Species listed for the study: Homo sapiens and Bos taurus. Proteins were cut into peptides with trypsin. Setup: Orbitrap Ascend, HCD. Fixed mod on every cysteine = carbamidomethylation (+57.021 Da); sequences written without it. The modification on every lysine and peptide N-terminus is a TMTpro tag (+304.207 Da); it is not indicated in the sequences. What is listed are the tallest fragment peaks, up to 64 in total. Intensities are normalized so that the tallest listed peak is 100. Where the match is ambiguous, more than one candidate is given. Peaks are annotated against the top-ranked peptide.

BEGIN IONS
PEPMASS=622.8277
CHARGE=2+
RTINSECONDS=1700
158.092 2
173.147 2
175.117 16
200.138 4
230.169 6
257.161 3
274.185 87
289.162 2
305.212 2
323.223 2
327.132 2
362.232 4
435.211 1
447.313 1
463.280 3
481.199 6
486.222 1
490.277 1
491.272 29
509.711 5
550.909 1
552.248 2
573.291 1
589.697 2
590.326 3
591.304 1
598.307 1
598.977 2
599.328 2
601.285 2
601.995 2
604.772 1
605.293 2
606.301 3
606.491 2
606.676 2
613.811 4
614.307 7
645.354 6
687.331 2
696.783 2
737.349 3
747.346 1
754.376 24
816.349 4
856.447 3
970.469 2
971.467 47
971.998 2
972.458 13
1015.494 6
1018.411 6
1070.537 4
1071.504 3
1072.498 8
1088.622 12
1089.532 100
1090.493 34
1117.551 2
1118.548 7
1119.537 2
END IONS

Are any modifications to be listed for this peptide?
Nope.

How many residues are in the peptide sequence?
The peptide has 9 residues.

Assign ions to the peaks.
  274.185 y2
  971.467 b7
  491.272 b2
  754.376 y7
  175.117 y1
  614.307 p-NH3++
  481.199 int. PGPND
  645.354 b4
  1070.537 b8
  362.232 b1
  856.447 b6
  257.161 y2-NH3
  463.280 a2
  737.349 y7-NH3
  158.092 y1-NH3
  305.212 whole tag
  486.222 y4-NH3

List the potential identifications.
{"GEPGPNDVR": "99%"}

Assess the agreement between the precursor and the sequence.
The m/z should be 622.8314 in theory, so the error is -5.9 ppm.

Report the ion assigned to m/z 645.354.
That peak, m/z 645.354, is b4: the first 4 residues (GEPG), charge 1+.

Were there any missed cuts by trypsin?
None were missed.